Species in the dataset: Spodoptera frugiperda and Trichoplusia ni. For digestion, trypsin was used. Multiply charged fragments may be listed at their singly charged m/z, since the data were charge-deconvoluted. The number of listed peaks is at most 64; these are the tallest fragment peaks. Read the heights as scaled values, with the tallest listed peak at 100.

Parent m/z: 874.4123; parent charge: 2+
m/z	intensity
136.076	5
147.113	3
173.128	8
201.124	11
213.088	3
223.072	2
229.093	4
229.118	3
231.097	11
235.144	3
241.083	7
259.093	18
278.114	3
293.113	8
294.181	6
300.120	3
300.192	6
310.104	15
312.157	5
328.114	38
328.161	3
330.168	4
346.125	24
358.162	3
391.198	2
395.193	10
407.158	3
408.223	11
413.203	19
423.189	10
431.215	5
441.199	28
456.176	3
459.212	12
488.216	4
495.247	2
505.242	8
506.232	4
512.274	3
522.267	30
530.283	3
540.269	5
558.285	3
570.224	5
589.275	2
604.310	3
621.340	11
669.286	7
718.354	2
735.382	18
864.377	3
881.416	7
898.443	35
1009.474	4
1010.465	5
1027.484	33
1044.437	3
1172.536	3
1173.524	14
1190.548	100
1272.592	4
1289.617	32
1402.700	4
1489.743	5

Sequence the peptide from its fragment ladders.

For the precursor at m/z 874.4123 in charge state 2+, the neutral mass is 1746.810 Da.

Starting from water plus a proton (19.018), the y series reads from the C-terminus:
y1 147.113: +128.095 = K
y2 294.181: +147.068 = F
y3 408.223: +114.042 = N
y4 522.267: +114.044 = N
y5 621.340: +99.073 = V
y6 735.382: +114.042 = N
y7 898.443: +163.061 = Y
y8 1027.484: +129.041 = E
y9 1190.548: +163.064 = Y
y10 1289.617: +99.069 = V
y11 1402.700: +113.083 = L/I
y12 1489.743: +87.043 = S
What is left from the last y ion to MH+: 258.07 = perhaps E + E

Take a proton (1.007) as the start and read the b series from the N-terminus:
b2 259.093: +258.086 = perhaps E + E
b3 346.125: +87.032 = S
b4 459.212: +113.087 = L/I

Combined: <gap 258.086>SLVYEYNVNNFK. These steps give only the mass of each gap. L is written for L/I.

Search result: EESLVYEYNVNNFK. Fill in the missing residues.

EE weighs 258.085, for the gap of 258.086.
Its calculated mass is 1746.810 Da, and the precursor gives 1746.810.

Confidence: 0.99
Peak annotations:
imm. Y 136.08
y1+ 147.11
int. SL-CO 173.13
int. SL 201.12
int. NN 229.09
a2+ 231.10
b2-H2O+ 241.08
b2+ 259.09
int. YN 278.11
int. YE 293.11
y2+ 294.18
int. SLV 300.19
int. ESL-H2O 312.16
b3-H2O+ 328.11
int. NVN 328.16
int. ESL 330.17
b3+ 346.13
y3-NH3+ 391.20
int. EYN 407.16
y3+ 408.22
a4+ 431.22
b4-H2O+ 441.20
int. YEY 456.18
b4+ 459.21
y4-NH3+ 505.24
y4+ 522.27
b5-H2O+ 540.27
int. YEYN 570.22
y5-NH3+ 604.31
y5+ 621.34
y6-NH3+ 718.35
y6+ 735.38
y7-NH3+ 881.42
y7+ 898.44
y8-H2O+ 1009.47
y8-NH3+ 1010.47
y8+ 1027.48
y9-H2O+ 1172.54
y9-NH3+ 1173.52
y9+ 1190.55
y10-NH3+ 1272.59
y10+ 1289.62
y11+ 1402.70
y12+ 1489.74